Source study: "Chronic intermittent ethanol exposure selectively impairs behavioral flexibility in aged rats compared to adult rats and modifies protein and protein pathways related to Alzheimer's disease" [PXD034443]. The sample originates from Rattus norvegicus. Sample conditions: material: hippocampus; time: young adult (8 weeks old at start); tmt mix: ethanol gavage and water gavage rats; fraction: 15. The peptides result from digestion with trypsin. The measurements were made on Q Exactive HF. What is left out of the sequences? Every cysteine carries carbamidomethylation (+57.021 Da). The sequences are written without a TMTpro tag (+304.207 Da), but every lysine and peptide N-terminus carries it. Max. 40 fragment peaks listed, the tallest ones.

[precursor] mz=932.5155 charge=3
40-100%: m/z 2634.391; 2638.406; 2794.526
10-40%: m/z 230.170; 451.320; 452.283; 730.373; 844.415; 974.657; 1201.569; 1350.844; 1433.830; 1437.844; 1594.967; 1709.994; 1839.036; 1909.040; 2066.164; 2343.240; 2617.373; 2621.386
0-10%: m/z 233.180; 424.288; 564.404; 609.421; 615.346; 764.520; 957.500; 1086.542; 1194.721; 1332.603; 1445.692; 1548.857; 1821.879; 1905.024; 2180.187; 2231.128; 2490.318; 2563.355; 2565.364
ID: FYDNIEDMIGYRPLSLIK
ID confidence: 0.99
Mods: only the fixed ones
Chemical formula: C117[13C]14H205N25[15N]4O35S
Precursor mass error: +0.8 ppm
Matched intensity: 39%
Bonds covered: 13 of 17
Source protein: Sodium- and chloride-dependent GABA transporter 3 (Slc6a11, P31647)
Location: 491-508
Species: Rattus norvegicus
Annotated peaks: 451.320: y1, 564.404: y2, 764.520: y4, 974.657: y6, 1350.844: y9, 1594.967: y11, 1709.994: y12, 1839.036: y13, 2066.164: y15, 452.283: b1, 615.346: b2, 730.373: b3, 844.415: b4, 957.500: b5, 1086.542: b6, 1201.569: b7, 1332.603: b8, 1445.692: b9, 1821.879: b12, 424.288: a1